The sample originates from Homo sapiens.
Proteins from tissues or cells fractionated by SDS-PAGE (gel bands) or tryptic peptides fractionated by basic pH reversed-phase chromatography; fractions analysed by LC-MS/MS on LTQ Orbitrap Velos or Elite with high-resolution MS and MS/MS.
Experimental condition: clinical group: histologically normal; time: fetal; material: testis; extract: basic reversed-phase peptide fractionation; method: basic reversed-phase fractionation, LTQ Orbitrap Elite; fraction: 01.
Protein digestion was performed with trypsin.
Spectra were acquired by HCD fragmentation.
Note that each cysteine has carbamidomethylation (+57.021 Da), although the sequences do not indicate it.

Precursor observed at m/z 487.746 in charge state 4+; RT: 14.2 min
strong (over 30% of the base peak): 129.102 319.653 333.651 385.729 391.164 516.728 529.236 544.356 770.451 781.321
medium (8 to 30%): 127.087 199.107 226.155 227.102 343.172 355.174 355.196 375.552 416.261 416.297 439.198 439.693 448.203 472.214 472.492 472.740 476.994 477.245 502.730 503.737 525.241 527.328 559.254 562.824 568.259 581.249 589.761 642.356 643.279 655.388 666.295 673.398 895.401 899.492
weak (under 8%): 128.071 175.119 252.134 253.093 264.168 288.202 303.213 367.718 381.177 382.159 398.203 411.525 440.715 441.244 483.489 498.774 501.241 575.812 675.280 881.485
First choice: RGEEGHDPK(+43.01)EPEQLRK [0.99]
Modifications: carbamylation on K9
Theoretical neutral mass: 1946.9559 Da
Explained intensity: 63%
Bond coverage: 12 of 15
Taxon: Homo sapiens
Measured neutral mass: 1946.955 Da
Fragment annotation: 303.213 y2, 416.297 y3, 544.356 y4, 673.398 y5, 770.451 y6, 385.729 y6^2+, 899.492 y7, 343.172 b3, 472.214 b4, 529.236 b5, 666.295 b6, 333.651 b6^2+, 781.321 b7, 391.164 b7^2+, 439.693 b8^2+, 525.241 b9^2+, 589.761 b10^2+, 129.102 y1-H2O, 527.328 y4-NH3, 264.168 y4-NH3^2+, 655.388 y5-H2O, 881.485 y7-H2O, 441.244 y7-H2O^2+, 575.812 y9-NH3^2+, 382.159 b7-H2O^2+, 516.728 b9-NH3^2+, 581.249 b10-NH3^2+, 501.241 a5, 483.489 precursor-NH3^4+, 199.107 int. EP-CO, 227.102 int. EP, 253.093 int. HD, 398.203 int. PK(+43.01)E